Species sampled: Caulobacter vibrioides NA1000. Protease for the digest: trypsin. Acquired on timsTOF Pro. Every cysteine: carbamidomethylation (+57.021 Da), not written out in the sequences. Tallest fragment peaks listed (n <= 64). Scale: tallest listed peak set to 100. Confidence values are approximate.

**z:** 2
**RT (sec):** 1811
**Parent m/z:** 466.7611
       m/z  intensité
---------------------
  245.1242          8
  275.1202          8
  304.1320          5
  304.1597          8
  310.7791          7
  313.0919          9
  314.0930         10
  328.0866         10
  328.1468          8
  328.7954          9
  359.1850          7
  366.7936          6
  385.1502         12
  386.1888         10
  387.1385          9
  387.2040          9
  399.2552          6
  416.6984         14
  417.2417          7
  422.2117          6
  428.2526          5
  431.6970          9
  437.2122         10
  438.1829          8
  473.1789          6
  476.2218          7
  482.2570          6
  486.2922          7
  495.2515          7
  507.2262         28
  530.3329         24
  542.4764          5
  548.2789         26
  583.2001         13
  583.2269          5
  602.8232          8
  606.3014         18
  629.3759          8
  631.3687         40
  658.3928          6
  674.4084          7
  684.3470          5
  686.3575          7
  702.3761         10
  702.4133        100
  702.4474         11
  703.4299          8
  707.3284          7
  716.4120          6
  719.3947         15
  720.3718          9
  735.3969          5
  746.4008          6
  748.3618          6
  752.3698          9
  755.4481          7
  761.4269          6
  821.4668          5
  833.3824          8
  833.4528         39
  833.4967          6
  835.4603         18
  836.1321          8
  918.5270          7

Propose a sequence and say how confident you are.
1. VMATLLER (confidence 99%)

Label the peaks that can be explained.
y2: 304.1597
y3: 417.2417
y4: 530.3329
y5: 631.3687
y6: 702.4133
y7: 833.4528
b6: 629.3759
internal MAT: 304.1320

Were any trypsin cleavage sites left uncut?
There are none.

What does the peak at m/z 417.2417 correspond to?
The peak at m/z 417.2417 is assigned to y3, which represents the last 3 residues (LER), charge 1+.

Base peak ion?
m/z: 702.4133 | Ion: y6 | Description: the last 6 residues (ATLLER), charge 1+